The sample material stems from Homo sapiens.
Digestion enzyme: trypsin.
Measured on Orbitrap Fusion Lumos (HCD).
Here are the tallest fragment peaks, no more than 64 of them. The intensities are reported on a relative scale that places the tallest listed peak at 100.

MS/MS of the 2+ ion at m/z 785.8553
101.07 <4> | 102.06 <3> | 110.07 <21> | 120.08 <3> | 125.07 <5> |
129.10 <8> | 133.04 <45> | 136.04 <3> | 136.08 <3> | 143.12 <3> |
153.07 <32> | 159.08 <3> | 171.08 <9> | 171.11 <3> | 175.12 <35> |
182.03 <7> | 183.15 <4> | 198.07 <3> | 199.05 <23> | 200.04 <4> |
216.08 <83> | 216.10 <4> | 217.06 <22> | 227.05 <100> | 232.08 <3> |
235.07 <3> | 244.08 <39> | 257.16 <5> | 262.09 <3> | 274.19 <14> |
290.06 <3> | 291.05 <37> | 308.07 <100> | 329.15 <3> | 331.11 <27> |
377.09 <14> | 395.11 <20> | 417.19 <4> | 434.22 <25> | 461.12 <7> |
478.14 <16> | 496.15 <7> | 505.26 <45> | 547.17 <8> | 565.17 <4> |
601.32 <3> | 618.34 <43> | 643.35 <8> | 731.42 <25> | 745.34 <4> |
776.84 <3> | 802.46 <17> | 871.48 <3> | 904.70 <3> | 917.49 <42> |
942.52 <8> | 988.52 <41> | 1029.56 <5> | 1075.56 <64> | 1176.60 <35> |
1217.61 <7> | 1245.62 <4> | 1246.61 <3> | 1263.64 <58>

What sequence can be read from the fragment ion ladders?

For precursor m/z 785.8553 and charge 2+: neutral mass 1569.696 Da.

The y series is read from the C-terminus and starts from water plus a proton (19.018):
y1 175.12: +156.10 = R
y2 274.19: +99.07 = V
y3 434.22: +160.03 = C(+57.02)
y4 505.26: +71.04 = A
y5 618.34: +113.08 = L/I
y6 731.42: +113.08 = L/I
y7 802.46: +71.04 = A
y8 917.49: +115.03 = possibly D
y9 988.52: +71.03 = A
y10 1075.56: +87.04 = S
y11 1176.60: +101.04 = T
y12 1263.64: +87.04 = S
Delta mass, final y ion to intact peptide (MH+): 307.06 = a gap, perhaps C(+57.02) + M(+15.99)

b series, reading in from the N-terminus, initial value a proton (1.007):
b2 308.07: +307.06 = a gap, perhaps C(+57.02) + M(+15.99)
b3 395.11: +87.04 = S
b4 496.15: +101.04 = T

Putting the steps together: (307.06 Da)STSA(115.03 Da)ALLAC(cam)VR. This is not a full sequence. Mass does not tell L from I, so L stands for either.

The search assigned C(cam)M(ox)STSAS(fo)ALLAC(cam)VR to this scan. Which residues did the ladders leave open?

Gap 307.06 -> C(cam)M(ox) (307.066)
Gap 115.03 -> S(fo) (115.027)
The whole peptide comes to 1569.695 Da, against 1569.696 measured.

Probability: 90%
What each peak is: 133.04 a1; 159.08 internal SA; 175.12 y1; 217.06 internal M(ox)S-H2O; 232.08 internal AC(cam); 235.07 internal M(ox)S; 244.08 b2-CH4SO; 257.16 y2-NH3; 274.19 y2; 290.06 b2-H2O; 308.07 b2; 331.11 b3-CH4SO; 377.09 b3-H2O; 395.11 b3; 417.19 y3-NH3; 434.22 y3; 478.14 b4-H2O; 496.15 b4; 505.26 y4; 565.17 b5-H2O; 618.34 y5; 731.42 y6; 776.84 precursor-H2O 2+; 802.46 y7; 917.49 y8; 988.52 y9; 1075.56 y10; 1176.60 y11; 1245.62 y12-H2O; 1246.61 y12-NH3; 1263.64 y12